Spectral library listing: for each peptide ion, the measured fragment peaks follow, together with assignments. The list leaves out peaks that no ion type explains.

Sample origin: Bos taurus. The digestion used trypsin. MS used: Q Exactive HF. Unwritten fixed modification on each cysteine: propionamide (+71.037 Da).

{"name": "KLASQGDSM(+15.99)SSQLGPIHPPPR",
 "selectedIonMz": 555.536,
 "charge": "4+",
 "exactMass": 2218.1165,
 "mass": [175.119,302.172,369.225,407.233,435.749,466.278,492.291,528.319,547.813,599.837,603.335,643.350,700.360,769.379,787.396,813.479,870.493,934.422],
 "relInt": [214,168,110,73,261,999,232,85,185,76,162,185,119,134,144,132,202,93],
 "annotation": ["y1","y5++","y3","y7++","y8++","y4","y9++","b5","y10-NH3++","y11++","y5","y12++","b7","b8-H2O","b8","y7","y8","b9"]}
Conf.: very high, 99%

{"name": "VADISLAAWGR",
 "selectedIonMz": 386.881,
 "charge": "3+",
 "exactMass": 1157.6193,
 "mass": [86.097,159.091,175.119,201.123,232.140,286.140,418.220,489.258,560.291],
 "relInt": [928,162,999,187,212,106,403,260,233],
 "annotation": ["immonium L/I","immonium W","y1","internal IS","y2","b3","y3","y4","y5"]}
Conf.: very high, 99%